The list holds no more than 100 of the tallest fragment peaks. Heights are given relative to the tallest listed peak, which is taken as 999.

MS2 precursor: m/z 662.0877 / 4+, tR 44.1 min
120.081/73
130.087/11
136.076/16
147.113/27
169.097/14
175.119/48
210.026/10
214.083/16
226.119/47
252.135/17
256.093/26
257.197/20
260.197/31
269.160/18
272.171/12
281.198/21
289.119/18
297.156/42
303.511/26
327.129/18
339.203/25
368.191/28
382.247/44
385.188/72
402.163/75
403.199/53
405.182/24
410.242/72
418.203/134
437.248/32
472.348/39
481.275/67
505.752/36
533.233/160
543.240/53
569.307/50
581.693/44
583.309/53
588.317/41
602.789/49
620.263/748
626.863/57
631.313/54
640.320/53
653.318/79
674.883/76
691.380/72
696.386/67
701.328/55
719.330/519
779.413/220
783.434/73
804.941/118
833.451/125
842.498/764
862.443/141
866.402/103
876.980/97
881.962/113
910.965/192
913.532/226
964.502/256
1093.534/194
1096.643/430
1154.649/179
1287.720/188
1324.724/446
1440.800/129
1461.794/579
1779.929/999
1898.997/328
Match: LVVRPSPFVTHNNFGGGFVSDQDR
P(correct): 90%
Next best: nothing close
Modified residues: none | Calculated mass: 2644.3146 Da | Bonds covered: 10 of 23 | From protein: Phosphofructokinase domain-containing protein (CHLRE_12g553250v5, A8IYM0) | Precursor neutral mass: 2644.322 Da
Interpreted peaks:
120.081	imm F
175.119	y(1)
418.203	y(3)
533.233	y(4)
620.263	y(5)
701.328	y(6)-H2O
719.330	y(6)
804.941	b(14)^2
833.451	b(15)^2
866.402	y(7)
881.962	b(17)-NH3^2
1096.643	b(10)
1461.794	b(13)
1779.929	b(17)
Likely also present: APGALAPASDLVLK, charge 2, m/z 661.89; its peaks: y(1) 147.113, b(2) 169.097, b(3) 226.119, y(2) 260.197, b(4) 297.156, b(5) 410.242, y(4) 472.348, b(6) 481.275, y(8) 842.498, y(9) 913.532

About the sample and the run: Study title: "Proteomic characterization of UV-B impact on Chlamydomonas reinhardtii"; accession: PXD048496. The sample material stems from Chlamydomonas reinhardtii. Recorded for this sample: material: cells, membrane-enriched pellet; treatment: control (UV-B blocked); time: 16 h; medium: High Salt Medium. Enzyme used for proteolysis: trypsin. Spectra from Q Exactive HF.